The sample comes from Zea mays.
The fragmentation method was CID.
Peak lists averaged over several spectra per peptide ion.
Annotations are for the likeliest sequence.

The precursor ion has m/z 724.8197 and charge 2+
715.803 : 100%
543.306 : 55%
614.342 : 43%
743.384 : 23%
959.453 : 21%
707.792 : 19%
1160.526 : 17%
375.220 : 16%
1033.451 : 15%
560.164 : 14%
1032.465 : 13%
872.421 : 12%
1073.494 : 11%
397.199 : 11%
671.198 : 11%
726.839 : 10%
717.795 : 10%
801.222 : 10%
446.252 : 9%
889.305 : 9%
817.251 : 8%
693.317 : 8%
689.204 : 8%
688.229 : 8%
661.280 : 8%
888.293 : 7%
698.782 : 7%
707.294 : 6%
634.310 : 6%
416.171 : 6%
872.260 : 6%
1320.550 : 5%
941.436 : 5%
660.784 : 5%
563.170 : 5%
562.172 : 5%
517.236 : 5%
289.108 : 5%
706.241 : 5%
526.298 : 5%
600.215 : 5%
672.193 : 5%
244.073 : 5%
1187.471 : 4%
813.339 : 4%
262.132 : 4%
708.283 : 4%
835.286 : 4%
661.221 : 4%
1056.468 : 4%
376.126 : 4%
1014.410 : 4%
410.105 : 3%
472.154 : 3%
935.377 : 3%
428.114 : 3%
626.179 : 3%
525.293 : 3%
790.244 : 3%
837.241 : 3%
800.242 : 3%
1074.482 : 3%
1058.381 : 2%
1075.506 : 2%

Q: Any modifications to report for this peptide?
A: Yes, it has carbamidomethylation on C2.

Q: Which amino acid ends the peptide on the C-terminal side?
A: K, that is, lysine.

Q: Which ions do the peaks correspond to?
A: prec-H2O++ = 715.80 | y5 = 543.31 | y6 = 614.34 | y7 = 743.38 | y9 = 959.45 | y11 = 1160.53 | y3 = 375.22 | b5-NH3 = 560.16 | y8 = 872.42 | y10 = 1073.49 | int. PALD = 397.20 | y4 = 446.25 | b8-NH3 = 889.31 | b7-H2O = 817.25 | b6-NH3 = 689.20 | b6-H2O = 688.23 | y12++ 13C = 661.28 | b8-H2O = 888.29 | y12 = 1320.55 | y9-H2O = 941.44 | y12++ = 660.78 | int. SNS = 289.11 | b6 = 706.24 | b11 = 1187.47 | y2 = 262.13 | b7 = 835.29 | y10-NH3 = 1056.47 | b3 = 376.13 | b4-H2O = 472.15 | y5-H2O = 525.29 | y10 13C = 1074.48

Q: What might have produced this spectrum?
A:
- QC(+57.02)SNSEEAPALDK (prob. 99%)

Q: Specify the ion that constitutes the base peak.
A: What appears at m/z 715.803 is prec-H2O++, namely the whole peptide after loss of water.

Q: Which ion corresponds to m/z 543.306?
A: m/z 543.306 represents y5, namely the last 5 residues (PALDK), charge 1+.

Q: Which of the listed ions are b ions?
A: b3, b6, b7 and b11.

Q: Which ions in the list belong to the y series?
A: y2, y3, y4, y5, y6, y7, y8, y9, y10, y11 and y12.